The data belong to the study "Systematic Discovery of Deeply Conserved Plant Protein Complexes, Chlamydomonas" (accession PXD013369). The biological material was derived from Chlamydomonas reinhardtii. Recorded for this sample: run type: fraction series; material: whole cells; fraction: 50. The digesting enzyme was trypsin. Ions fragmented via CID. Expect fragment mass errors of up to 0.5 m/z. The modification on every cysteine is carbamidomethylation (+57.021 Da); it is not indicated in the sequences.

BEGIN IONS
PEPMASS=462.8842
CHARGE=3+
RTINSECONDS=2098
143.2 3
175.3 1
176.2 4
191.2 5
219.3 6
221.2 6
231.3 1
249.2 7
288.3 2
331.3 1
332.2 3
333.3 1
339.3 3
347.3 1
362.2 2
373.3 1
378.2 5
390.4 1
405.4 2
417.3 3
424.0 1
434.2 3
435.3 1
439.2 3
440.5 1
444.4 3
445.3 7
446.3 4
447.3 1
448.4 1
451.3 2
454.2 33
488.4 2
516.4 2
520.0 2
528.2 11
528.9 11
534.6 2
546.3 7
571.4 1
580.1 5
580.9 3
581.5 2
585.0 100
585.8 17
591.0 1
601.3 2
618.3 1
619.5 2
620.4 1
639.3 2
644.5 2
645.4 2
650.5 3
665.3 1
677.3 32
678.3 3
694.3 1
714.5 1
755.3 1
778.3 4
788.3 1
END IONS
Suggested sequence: SMLMDAVEHPEK
Certainty: 0.99
Modifications: none
Elemental formula: C58H95N15O20S2
Calculated mass: 1385.6319 Da
Bond coverage: 5 of 11
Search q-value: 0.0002
Precursor neutral mass: 1385.631 Da
Interpreted peaks: a2 at 191.2, b2 at 219.3, b3 at 332.2, y7²⁺ at 405.4, b8²⁺ at 439.2, b4-H2O at 445.3, y9²⁺ at 528.2, y10²⁺ at 585.0, y11²⁺ at 650.5